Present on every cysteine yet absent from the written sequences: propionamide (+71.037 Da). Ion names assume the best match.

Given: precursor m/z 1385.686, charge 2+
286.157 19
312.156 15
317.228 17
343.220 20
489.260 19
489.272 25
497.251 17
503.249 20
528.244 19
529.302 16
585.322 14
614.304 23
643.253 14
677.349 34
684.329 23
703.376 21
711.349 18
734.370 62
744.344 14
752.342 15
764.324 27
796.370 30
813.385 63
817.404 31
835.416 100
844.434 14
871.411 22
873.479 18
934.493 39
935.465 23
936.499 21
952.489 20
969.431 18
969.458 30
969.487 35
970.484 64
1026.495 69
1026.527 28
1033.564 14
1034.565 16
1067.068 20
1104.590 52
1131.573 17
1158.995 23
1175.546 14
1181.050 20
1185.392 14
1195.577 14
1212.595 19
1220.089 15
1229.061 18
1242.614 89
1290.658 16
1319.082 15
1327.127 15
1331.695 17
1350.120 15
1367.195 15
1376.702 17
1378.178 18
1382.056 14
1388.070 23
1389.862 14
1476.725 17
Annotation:
- 489.272: y5
- 677.349: y7
- 734.370: y8
- 835.416: y9
- 934.493: y10
- 1033.564: y11
- 1104.590: y12
- 1290.658: y13
- 1476.725: y15
- 1242.614: y27(2+)
- 286.157: b2
- 813.385: b8
- 969.487: b10
- 1026.495: b11
- 817.404: y9-18
- 970.484: y21-17(2+)
- 1327.127: y28-17(2+)
- 796.370: b8-17
- 1376.702: parent-17(2+)
- 1034.565: y11+i
Rank 1: VWGVGNEAGVGPGLGEWAVVTGSTDGIGK picked at isotope +1 [45%]; or VWGVGN(+0.98)EAGVGPGLGEWAVVTGSTDGIGK [35%]
Neutral mass: 2769.357 Da (M+1 peak)

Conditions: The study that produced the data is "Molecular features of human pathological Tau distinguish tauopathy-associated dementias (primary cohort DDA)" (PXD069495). The analysed material came from Homo sapiens. The peptides come from proteins digested with trypsin. Analysis was carried out on timsTOF Pro.